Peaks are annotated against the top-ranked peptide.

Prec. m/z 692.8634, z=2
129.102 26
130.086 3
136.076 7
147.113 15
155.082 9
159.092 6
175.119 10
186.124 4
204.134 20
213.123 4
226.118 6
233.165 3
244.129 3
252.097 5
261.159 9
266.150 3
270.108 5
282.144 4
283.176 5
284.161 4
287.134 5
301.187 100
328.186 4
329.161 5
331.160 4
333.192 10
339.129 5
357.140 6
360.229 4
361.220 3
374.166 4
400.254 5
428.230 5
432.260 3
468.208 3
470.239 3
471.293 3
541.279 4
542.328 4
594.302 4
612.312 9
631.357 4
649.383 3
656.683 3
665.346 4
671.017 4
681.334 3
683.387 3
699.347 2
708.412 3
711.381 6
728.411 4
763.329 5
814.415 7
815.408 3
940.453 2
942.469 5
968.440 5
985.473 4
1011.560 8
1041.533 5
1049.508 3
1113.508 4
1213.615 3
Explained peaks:
301.187,y3+
129.102,y1-H2O+
204.134,y2+
147.113,y1+
155.082,internal PG
612.312,internal PSVWAA
1011.560,y10+
159.092,imm(W)
711.381,y7-NH3+
357.140,b3-NH3+
968.440,b9-NH3+
400.254,y4+
329.161,b6++
283.176,y3-H2O+
270.108,b2-NH3+
287.134,b2+
428.230,internal VWAA
541.279,internal PSVWA
728.411,y7+
985.473,b9+
542.328,y6+
374.166,b3+
284.161,y3-NH3+
186.124,y2-H2O+
471.293,y5+
130.086,y1-NH3+
1213.615,y12+
470.239,internal PSVW
Sequence: [+43.0058]-KDSPSVWAAVPGK (confidence 0.99)
Modifications: carbamylation on the N-terminus | Precursor mass error: -1.7 ppm | Cleavages seen: 10 of 12 | Protein match: Profilin-1 (PFN1, P07737) | Position in protein: 26-38 | Order not fixed by the main ion series: P4-V6

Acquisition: The sample was taken from Homo sapiens. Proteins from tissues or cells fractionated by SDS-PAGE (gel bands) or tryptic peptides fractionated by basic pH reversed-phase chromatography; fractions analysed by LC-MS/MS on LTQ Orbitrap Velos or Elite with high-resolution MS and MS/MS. The sample: clinical group: histologically normal; time: adult; material: natural killer cells; extract: basic reversed-phase peptide fractionation; method: basic reversed-phase fractionation, LTQ Orbitrap Elite; fraction: 10. The peptide ions were fragmented by HCD.